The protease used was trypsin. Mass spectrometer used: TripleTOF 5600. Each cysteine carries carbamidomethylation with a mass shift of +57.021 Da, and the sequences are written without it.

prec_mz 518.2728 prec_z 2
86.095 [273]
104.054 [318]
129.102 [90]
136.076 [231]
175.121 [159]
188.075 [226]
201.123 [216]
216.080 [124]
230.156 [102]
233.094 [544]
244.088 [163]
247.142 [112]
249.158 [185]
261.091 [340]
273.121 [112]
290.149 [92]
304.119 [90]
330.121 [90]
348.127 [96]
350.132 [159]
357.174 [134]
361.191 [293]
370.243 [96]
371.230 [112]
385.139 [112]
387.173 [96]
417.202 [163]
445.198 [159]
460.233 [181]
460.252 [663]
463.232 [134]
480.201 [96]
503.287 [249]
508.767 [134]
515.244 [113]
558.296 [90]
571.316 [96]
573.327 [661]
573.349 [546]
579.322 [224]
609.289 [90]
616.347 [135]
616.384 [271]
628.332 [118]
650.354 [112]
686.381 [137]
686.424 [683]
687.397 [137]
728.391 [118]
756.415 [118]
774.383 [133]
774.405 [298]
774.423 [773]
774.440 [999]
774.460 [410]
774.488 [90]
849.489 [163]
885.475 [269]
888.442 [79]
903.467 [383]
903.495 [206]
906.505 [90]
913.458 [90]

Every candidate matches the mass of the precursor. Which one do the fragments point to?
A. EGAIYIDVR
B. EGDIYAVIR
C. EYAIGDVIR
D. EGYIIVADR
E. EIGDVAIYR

Choice D, EGYIIVADR.

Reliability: high, 99%
Peak assignments: 686.424 (y(6)), 460.252 (y(4)), 573.327 (y(5)), 86.095 (imm(L/I)), 136.076 (imm(Y)), 849.489 (y(7)), 175.121 (y(1)), 350.132 (b(3)), 728.391 (b(7)-H2O), 273.121 (y(2)-NH3), 290.149 (y(2)), 558.296 (b(5)-H2O), 906.505 (y(8))